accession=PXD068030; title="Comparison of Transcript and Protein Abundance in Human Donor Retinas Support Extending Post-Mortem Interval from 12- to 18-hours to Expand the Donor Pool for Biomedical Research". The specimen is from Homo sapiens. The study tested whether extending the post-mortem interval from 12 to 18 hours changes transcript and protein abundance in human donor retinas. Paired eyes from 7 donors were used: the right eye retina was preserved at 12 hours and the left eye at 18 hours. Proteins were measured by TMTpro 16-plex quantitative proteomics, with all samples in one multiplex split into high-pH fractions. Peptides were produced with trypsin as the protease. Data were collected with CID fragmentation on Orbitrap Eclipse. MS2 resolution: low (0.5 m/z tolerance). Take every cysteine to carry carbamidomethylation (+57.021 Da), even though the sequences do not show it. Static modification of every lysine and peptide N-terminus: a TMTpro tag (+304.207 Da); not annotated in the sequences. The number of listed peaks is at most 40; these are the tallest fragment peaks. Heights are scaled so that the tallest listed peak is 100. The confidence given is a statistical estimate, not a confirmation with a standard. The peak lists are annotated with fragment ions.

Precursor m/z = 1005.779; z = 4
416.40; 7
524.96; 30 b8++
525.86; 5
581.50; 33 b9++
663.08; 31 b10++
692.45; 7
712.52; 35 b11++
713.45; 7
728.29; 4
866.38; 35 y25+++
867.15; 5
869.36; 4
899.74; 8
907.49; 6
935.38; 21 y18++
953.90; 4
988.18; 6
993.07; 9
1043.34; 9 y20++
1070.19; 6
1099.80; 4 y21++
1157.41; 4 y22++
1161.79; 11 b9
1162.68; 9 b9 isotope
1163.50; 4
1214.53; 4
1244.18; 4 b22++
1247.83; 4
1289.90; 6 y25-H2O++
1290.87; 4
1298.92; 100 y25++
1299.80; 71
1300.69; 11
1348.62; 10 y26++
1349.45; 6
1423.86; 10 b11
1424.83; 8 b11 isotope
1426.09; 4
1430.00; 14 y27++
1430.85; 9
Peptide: GSITSVQAIYVPADDLTDPAPATTFAHLDATTVLSR picked at isotope +1
Confidence: outside chance
Measured neutral mass: 4019.087 Da (M+1 peak)